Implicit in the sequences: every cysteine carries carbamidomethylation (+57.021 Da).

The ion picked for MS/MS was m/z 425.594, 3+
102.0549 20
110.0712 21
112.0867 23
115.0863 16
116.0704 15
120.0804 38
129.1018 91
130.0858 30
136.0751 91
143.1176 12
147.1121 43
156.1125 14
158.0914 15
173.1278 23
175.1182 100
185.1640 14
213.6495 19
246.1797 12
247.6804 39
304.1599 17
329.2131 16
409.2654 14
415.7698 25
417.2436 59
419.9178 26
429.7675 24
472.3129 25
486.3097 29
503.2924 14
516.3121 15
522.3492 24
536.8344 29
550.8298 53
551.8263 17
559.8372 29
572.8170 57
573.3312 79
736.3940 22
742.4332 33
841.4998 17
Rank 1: IRRIYGVLER (99%)
PTMs: none; Molecular formula: C57H99N19O14; Matched intensity: 55%; Cleavages seen: 8 of 9; Precursor neutral mass: 1273.760 Da
Assignments:
  102.05 immonium E
  112.09 immonium R-NH3
  136.08 immonium Y
  158.09 y1-NH3
  175.12 y1
  213.65 b3(2+)
  304.16 y2
  409.27 b3-NH3
  417.24 y3
  419.92 p-NH3(3+)
  429.77 b7(2+)
  486.31 b8(2+)
  503.29 y8(2+)
  516.31 y4
  522.35 b4-NH3
  550.83 b9(2+)
  573.33 y5
  736.39 y6
  742.43 b6-NH3
  841.50 b7-NH3

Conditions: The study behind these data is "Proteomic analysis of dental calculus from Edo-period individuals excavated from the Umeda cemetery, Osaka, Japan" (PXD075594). Recorded for this sample: organism: Homo sapiens; material: dental calculus (archaeological). Digestion of the proteins employed trypsin. Fragmentation: HCD; instrument: Q Exactive Plus.